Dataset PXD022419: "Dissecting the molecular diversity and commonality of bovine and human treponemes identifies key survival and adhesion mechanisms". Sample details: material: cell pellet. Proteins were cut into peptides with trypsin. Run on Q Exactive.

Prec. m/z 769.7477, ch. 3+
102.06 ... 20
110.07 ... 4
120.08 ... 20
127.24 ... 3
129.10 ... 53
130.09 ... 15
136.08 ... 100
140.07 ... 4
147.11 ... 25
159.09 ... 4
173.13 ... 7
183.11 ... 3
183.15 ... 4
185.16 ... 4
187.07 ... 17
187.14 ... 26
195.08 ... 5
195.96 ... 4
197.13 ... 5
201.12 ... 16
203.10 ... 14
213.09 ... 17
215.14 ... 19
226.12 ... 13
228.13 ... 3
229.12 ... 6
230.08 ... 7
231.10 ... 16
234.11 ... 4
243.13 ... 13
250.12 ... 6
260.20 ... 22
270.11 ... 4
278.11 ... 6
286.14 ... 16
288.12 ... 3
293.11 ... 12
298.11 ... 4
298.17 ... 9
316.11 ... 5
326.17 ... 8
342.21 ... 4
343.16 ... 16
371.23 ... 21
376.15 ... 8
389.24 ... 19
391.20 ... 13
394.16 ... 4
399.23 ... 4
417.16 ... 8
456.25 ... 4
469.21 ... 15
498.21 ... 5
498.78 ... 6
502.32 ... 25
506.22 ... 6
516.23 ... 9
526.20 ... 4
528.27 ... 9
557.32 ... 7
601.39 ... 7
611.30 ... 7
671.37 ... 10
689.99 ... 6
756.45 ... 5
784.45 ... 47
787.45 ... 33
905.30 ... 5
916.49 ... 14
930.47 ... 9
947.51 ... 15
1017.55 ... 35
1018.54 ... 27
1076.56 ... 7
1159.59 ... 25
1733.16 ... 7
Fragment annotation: y_1 147.11, y_2 260.20, y_3 389.24, y_4 502.32, y_5 601.39, y_7 787.45, y_8 916.49, y_9 1017.55, b_6 671.37, b_7 784.45, b_8 947.51, b_9 1076.56, y_1-H2O 129.10, y_1-NH3 130.09, y_3-H2O 371.23, b_10-H2O 1159.59, internal-VT-CO 173.13, internal-VT-H2O 183.11, internal-EG 187.07, internal-TL-CO 187.14, internal-TL-H2O 197.13, internal-VT 201.12, internal-ET-CO 203.10, internal-ET-H2O 213.09, internal-TL 215.14, internal-NL 228.13, internal-LD 229.12, internal-DN 230.08, internal-ET 231.10, internal-LE 243.13, internal-TEG-H2O 270.11, internal-GEV 286.14, internal-TEG 288.12, internal-YE 293.11, internal-EGE 316.11, internal-LDN 343.16, internal-YET-H2O 376.15, internal-NLY 391.20, internal-YET 394.16, internal-TEGE 417.16, internal-LDNL 456.25, internal-DNLY 506.22, E immonium 102.06, Y immonium 136.08
ID: KVTLDNLYETITEGEVLELK, probability 0.99
Mods: none
Theoretical neutral mass: 2306.2257 Da
Protein: Translation initiation factor IF-2 (infB, A0AA87TFZ0)
Neutral mass: 2306.221 Da
Order not shown by the fragments: K1-N6, T10-I11, G14-E15